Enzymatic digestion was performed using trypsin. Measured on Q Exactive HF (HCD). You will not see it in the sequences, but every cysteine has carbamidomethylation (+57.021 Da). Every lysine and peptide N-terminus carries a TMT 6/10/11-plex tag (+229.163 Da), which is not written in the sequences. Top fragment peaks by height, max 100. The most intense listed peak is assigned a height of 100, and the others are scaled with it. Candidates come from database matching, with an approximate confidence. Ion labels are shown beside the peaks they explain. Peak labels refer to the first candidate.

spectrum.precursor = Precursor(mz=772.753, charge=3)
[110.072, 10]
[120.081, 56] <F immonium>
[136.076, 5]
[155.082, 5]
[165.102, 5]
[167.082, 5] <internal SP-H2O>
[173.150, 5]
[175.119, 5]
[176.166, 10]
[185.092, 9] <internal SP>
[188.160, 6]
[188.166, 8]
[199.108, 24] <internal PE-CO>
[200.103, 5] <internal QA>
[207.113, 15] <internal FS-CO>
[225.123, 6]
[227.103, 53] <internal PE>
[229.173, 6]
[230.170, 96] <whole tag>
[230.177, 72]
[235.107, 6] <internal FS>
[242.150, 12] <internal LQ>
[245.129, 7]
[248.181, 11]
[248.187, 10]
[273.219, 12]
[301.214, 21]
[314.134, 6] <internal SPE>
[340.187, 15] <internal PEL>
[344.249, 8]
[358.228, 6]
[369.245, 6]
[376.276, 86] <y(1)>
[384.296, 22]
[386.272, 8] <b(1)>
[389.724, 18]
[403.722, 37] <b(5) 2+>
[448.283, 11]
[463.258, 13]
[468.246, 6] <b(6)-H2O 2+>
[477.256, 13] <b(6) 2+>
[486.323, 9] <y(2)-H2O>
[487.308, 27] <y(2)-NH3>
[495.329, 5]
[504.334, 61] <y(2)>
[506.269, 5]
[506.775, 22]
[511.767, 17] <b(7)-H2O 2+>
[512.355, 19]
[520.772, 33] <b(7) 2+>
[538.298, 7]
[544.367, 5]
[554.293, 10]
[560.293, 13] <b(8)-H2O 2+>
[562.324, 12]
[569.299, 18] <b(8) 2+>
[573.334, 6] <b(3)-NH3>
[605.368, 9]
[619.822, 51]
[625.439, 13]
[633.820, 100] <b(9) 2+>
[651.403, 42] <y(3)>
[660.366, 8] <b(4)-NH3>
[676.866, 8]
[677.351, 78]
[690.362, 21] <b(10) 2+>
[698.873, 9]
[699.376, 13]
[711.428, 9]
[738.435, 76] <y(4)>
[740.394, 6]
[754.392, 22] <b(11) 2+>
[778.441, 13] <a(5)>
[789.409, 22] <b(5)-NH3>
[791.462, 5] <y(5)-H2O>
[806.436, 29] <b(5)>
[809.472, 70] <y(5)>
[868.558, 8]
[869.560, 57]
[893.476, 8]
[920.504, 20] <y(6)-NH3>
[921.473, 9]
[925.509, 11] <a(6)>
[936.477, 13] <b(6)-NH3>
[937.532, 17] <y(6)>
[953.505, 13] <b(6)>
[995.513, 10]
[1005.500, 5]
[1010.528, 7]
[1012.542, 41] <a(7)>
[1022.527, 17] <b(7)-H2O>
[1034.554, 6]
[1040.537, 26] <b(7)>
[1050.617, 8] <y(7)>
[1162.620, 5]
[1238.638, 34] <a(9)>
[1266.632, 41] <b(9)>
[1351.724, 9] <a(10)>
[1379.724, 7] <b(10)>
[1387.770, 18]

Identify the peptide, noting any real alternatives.
RFGSEFSPELQASFQK
Confidence in the match: 0.99

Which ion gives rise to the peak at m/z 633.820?
The identity of the m/z 633.820 peak is b(9) 2+: the first 9 residues (RFGSEFSPE), charge 2+.

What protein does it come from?
Hemoglobin fetal subunit beta (P02081, Bos taurus), residues 116 to 131.

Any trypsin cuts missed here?
1, after R1.

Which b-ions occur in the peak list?
b1, b5, b6, b7, b8, b9, b10 and b11.